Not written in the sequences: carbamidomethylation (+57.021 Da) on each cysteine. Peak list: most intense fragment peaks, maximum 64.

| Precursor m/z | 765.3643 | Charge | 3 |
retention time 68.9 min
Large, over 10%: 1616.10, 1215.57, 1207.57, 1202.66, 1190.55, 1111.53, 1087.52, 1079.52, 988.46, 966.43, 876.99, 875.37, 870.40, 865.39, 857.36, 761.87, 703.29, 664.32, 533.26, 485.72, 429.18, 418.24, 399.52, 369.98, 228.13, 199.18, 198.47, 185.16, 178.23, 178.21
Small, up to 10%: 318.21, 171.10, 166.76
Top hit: K[GG]ACNDATLVQITSNMDSVGR
Confidence: 99%
Precursor mass error: -3.5 ppm; Share of listed intensity explained: 60%; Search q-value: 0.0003; Taxon: Homo sapiens; Precursor neutral mass: 2293.071 Da; Order taken from the database: K1-D5, A6-T7, S13-N14, S17-R20
Peak identities: y9 at 966.43, y10 at 1079.52, y8 at 865.39, b8 at 988.46, b7-H2O at 857.36, y11 at 1207.57, b7 at 875.37, b10 at 1215.57, b8-H2O^2+ at 485.72, y11-NH3 at 1190.55, y6 at 664.32, y4 at 418.24, b9 at 1087.52, y5 at 533.26, VQ internal at 228.13, b5 at 703.29, b7-H2O^2+ at 429.18

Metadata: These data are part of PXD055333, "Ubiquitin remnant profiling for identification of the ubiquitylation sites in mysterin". Species sampled: Homo sapiens. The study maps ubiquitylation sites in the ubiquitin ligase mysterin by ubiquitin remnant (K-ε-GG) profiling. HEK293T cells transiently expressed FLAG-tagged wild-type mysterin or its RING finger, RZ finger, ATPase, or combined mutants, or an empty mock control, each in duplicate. Sample details: strain: HEK293T; material: cells; extract: K-ε-GG ubiquitin remnant peptide enrichment. Digest: trypsin. Measured on Orbitrap Fusion Lumos (HCD).